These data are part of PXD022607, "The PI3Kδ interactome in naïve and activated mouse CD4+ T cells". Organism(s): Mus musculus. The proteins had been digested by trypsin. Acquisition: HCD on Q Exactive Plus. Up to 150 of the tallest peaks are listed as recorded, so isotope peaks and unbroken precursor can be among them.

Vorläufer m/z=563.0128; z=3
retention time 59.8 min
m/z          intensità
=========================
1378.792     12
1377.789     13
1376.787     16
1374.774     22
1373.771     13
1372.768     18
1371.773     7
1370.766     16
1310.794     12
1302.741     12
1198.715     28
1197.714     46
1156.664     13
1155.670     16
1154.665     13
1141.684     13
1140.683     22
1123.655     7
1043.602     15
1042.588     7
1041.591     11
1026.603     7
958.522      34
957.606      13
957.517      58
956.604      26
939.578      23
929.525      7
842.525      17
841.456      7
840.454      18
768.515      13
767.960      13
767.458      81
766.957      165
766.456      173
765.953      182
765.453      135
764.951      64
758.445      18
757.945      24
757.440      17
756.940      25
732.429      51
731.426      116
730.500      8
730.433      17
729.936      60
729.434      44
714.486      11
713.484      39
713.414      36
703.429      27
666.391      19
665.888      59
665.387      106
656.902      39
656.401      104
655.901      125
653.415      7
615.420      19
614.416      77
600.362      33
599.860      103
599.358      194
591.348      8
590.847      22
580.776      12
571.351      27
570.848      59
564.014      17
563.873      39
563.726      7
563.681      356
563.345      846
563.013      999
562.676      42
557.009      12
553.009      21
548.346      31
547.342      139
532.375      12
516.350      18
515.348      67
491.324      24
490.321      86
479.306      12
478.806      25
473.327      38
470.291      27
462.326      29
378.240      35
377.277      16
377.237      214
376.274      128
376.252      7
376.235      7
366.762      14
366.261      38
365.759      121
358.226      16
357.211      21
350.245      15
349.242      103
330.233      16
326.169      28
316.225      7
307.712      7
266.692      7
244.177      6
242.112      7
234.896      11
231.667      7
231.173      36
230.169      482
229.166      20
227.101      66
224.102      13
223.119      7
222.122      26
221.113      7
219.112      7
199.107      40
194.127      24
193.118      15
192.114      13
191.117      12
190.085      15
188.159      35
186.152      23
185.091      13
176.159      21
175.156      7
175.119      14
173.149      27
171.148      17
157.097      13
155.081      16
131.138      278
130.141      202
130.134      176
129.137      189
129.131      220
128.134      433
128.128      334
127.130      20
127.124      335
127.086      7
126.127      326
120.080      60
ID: (tmt)-FIGPSPEVVRK(tmt)
How sure: confident
Elemental formula: C73[13C]8H133N17[15N]2O19
Monoisotopic mass: 1686.0234 Da
Mass error: -4.1 ppm
Share of listed intensity explained: 80%
Cleavages seen: 8 of 10
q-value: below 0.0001
Measured neutral mass: 1686.017 Da
Order not shown by the fragments: P4-S5, P6-E7
Peak assignments:
F immonium 120.08
reporter 126.13
int. GP-CO 127.09
reporter 127.12
reporter 127.13
reporter 128.13
reporter 128.13
reporter 129.13
reporter 129.14
reporter 130.13
reporter 130.14
reporter 131.14
int. GP 155.08
int. PS-CO 157.10
int. PS 185.09
int. PE-CO 199.11
int. GPS-H2O 224.10
int. PE 227.10
whole tag 230.17
whole tag 13C 231.17
int. GPS 242.11
y2^2 266.69
y3-NH3^2 307.71
y3^2 316.23
int. PEV 326.17
a1 349.24
a1 13C 350.25
y4^2 365.76
y4^2 13C 366.26
y4^2 13C2 366.76
y1 376.27
b1 377.24
y1 13C 377.28
b1 13C 378.24
a2 462.33
y6-NH3^2 470.29
y6^2 478.81
y6^2 13C 479.31
b2 490.32
b2 13C 491.32
y2-NH3 515.35
y2-NH3 13C 516.35
y2 532.38
b3 547.34
b3 13C 548.35
p-H2O^3 557.01
p^3 563.01
p^3 13C 563.35
p^3 13C2 563.68
p^3 13C3 564.01
y8^2 570.85
y8^2 13C 571.35
y9-NH3^2 590.85
y9-NH3^2 13C 591.35
y9^2 599.36
y9^2 13C 599.86
y9^2 13C2 600.36
y3-NH3 614.42
y3-NH3 13C 615.42
y10^2 655.90
y10^2 13C 656.40
y10^2 13C2 656.90
a5 703.43
b5-H2O 713.41
y4-NH3 713.48
y4-NH3 13C 714.49
b5 731.43
b5 13C 732.43
y5-NH3 842.53
a7 929.53
y6-NH3 939.58
y6 956.60
b7 957.52
y6 13C 957.61
b7 13C 958.52
y7-NH3 1026.60
y8-NH3 1123.66
y8 1140.68
y8 13C 1141.68
y9 1197.71
y9 13C 1198.72
y10 1310.79